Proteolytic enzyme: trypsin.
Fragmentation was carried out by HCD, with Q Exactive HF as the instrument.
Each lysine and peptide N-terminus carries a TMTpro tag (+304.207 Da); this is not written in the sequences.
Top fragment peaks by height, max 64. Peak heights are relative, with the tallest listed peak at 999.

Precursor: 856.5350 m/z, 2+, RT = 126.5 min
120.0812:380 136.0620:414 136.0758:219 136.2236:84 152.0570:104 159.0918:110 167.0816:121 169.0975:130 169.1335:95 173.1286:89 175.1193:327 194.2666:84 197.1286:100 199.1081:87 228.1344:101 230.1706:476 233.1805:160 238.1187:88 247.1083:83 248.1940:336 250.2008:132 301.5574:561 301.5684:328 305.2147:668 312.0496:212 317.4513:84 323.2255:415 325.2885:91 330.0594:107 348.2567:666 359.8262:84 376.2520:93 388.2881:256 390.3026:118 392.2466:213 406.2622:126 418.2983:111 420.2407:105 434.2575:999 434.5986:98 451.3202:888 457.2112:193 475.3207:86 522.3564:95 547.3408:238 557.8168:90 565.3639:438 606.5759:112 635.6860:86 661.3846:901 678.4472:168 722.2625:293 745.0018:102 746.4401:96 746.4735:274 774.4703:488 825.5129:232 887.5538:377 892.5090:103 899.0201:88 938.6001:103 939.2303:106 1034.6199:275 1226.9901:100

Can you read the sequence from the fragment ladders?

Converting the precursor at m/z 856.5350 (2+) to neutral mass gives 1711.055 Da.

Reading the y ions from the C-terminus, with water plus a proton (19.018) as the start:
y1 451.3202: +432.3024 = K(+304.21)
y2 565.3639: +114.0437 = N
y3 678.4472: +113.0833 = L/I
y4 825.5129: +147.0657 = F
y5 938.6001: +113.0872 = L/I
From the final y ion to the whole peptide (MH+): 773.46 = a gap that this step does not resolve

b-ion ladder, read starting at the N-terminus, from a single proton (1.007):
b1 434.2575: +433.2502 = E with the terminal +304.21
b2 547.3408: +113.0833 = L/I
b3 661.3846: +114.0438 = N
b4 774.4703: +113.0857 = L/I
b5 887.5538: +113.0835 = L/I
b6 1034.6199: +147.0661 = F
Interval from the last b ion to the full peptide (MH+ less H2O): 659.43 = a gap that this step does not resolve

Record: peptide ELNILFLNK, matched; mass 1711.053 Da, calculated. The mass differences alone cannot distinguish L from I.

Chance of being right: 0.99
Peak annotations: 120.0812 immonium F, 305.2147 intact tag, 406.2622 a1, 434.2575 b1, 451.3202 y1, 547.3408 b2, 565.3639 y2, 661.3846 b3, 678.4472 y3, 746.4735 a4, 774.4703 b4, 825.5129 y4, 887.5538 b5, 938.6001 y5, 1034.6199 b6